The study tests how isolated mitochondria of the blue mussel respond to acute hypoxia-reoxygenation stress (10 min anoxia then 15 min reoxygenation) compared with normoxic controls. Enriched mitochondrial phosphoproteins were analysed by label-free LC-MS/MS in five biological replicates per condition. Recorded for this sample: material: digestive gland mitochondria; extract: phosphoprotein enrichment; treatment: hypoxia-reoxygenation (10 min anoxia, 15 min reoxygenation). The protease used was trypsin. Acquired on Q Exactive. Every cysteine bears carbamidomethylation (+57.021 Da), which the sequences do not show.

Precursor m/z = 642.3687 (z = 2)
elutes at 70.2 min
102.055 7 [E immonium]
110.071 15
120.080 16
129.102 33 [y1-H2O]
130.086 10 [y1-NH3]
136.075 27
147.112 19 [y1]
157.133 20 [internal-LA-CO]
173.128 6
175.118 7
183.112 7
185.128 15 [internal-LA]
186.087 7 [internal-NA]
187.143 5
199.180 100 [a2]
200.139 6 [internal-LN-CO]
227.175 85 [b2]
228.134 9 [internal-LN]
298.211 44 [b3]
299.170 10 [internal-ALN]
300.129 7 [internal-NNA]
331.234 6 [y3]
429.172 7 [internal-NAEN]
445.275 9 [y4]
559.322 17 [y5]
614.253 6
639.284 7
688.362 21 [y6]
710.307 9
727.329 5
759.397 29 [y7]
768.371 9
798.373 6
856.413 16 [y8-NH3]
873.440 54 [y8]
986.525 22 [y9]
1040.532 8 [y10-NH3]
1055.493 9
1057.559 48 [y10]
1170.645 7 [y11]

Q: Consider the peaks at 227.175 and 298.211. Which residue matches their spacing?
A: The residue matching the gap of 71.036 is alanine (A), residue mass 71.037.

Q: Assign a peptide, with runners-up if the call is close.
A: ILALNAENNALK
Assignment confidence: almost certain, 99%